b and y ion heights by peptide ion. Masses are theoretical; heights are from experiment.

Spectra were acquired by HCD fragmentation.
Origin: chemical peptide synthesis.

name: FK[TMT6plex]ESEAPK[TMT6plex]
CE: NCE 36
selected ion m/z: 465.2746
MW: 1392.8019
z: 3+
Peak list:
<237.17, 43> <y2(2+)>
<253.17, 2> <b2(2+)>
<272.69, 2> <y3(2+)>
<317.69, 3> <b3(2+)>
<361.21, 2> <b4(2+)>
<376.28, 39> <y1>
<473.33, 100> <y2>
<505.33, 29> <b2>
<544.37, 16> <y3>
<623.87, 2> <y7(2+)>
<634.38, 13> <b3>
<673.41, 5> <y4>
<721.41, 5> <b4>
<760.44, 3> <y5>
<850.45, 9> <b5>
<921.49, 3> <b6>
$$$$

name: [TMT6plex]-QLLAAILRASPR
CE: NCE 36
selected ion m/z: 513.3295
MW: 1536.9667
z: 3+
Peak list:
<175.12, 36> <y1>
<272.17, 13> <y2>
<293.67, 3> <y5(2+)>
<350.22, 5> <y6(2+)>
<358.23, 46> <b1>
<359.20, 11> <y3>
<406.76, 3> <y7(2+)>
<430.24, 44> <y4>
<442.28, 3> <y8(2+)>
<471.31, 68> <b2>
<477.80, 9> <y9(2+)>
<534.34, 18> <y10(2+)>
<554.87, 19> <b8(2+)>
<584.40, 51> <b3>
<586.34, 2> <y5>
<590.39, 6> <b9(2+)>
<590.88, 45> <y11(2+)>
<633.91, 35> <b10(2+)>
<655.43, 89> <b4>
<726.47, 100> <b5>
<812.51, 2> <y7>
<839.56, 28> <b6>
<883.55, 4> <y8>
<952.64, 6> <b7>
<954.58, 7> <y9>
<1067.67, 4> <y10>
<1180.75, 3> <y11>
$$$$

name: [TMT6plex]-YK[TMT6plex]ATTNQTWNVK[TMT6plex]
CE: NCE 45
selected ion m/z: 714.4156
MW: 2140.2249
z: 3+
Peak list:
<375.75, 17> <b2(2+)>
<376.28, 100> <y1>
<393.23, 28> <b1>
<411.27, 20> <b3(2+)>
<461.79, 25> <b4(2+)>
<475.34, 47> <y2>
<512.32, 13> <b5(2+)>
<569.34, 38> <b6(2+)>
<589.39, 51> <y3>
<633.37, 21> <b7(2+)>
<683.89, 8> <b8(2+)>
<750.49, 25> <b2>
<775.47, 22> <y4>
<821.53, 13> <b3>
<876.51, 9> <y5>
<922.58, 8> <b4>
<1023.62, 5> <b5>
<1137.67, 16> <b6>
<1265.73, 4> <b7>
$$$$

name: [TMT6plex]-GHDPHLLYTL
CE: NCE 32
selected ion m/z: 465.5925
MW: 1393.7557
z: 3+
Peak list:
<132.10, 26> <y1>
<212.63, 2> <b2(2+)>
<233.15, 13> <y2>
<270.14, 2> <b3(2+)>
<318.67, 1> <b4(2+)>
<387.20, 75> <b5(2+)>
<424.25, 4> <b2>
<443.74, 62> <b6(2+)>
<500.28, 36> <b7(2+)>
<539.28, 100> <b3>
<581.81, 6> <b8(2+)>
<636.33, 3> <b4>
<773.39, 4> <b5>
$$$$

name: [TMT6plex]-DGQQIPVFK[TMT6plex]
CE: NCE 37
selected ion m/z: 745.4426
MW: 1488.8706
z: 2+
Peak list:
<345.20, 18> <b1>
<376.28, 24> <y1>
<402.22, 8> <b2>
<523.34, 31> <y2>
<530.28, 27> <b3>
<622.41, 5> <y3>
<658.34, 87> <b4>
<719.47, 100> <y4>
<771.42, 48> <b5>
<832.55, 10> <y5>
<868.47, 3> <b6>
<960.61, 3> <y6>
<967.54, 7> <b7>
<1114.61, 3> <b8>
<1145.69, 3> <y8>
$$$$

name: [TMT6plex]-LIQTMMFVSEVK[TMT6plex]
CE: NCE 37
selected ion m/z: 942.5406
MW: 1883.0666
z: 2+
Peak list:
<343.25, 100> <b1>
<376.28, 74> <y1>
<456.34, 59> <b2>
<475.34, 43> <y2>
<584.40, 52> <b3>
<604.39, 15> <y3>
<685.44, 36> <b4>
<691.42, 57> <y4>
<790.49, 29> <y5>
<816.49, 39> <b5>
<937.56, 27> <y6>
<947.53, 45> <b6>
<1068.60, 23> <y7>
<1094.59, 38> <b7>
<1193.66, 24> <b8>
<1199.64, 18> <y8>
<1280.69, 10> <b9>
<1300.68, 21> <y9>
<1409.74, 11> <b10>
<1428.74, 18> <y10>
<1508.81, 7> <b11>
<1541.83, 15> <y11>
$$$$

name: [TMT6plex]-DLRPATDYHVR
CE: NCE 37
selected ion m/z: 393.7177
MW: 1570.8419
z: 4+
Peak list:
<175.12, 62> <y1>
<206.13, 83> <y3(2+)>
<274.19, 86> <y2>
<287.66, 22> <y4(2+)>
<307.69, 19> <b3(2+)>
<345.20, 73> <b1>
<356.22, 4> <b4(2+)>
<391.74, 10> <b5(2+)>
<409.89, 1> <y10(3+)>
<411.25, 61> <y3>
<442.26, 8> <b6(2+)>
<458.28, 12> <b2>
<479.74, 1> <y8(2+)>
<499.78, 100> <b7(2+)>
<574.31, 18> <y4>
<581.31, 2> <b8(2+)>
<689.34, 7> <y5>
<790.38, 5> <y6>
<861.42, 6> <y7>
<958.47, 2> <y8>
<998.55, 1> <b7>
$$$$

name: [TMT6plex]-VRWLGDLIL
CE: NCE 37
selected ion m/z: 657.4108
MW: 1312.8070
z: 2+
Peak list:
<132.10, 2> <y1>
<245.19, 4> <y2>
<478.78, 100> <b6(2+)>
<485.34, 1> <b2>
<535.32, 22> <b7(2+)>
<591.86, 9> <b8(2+)>
<956.55, 10> <b6>
<1069.64, 5> <b7>
$$$$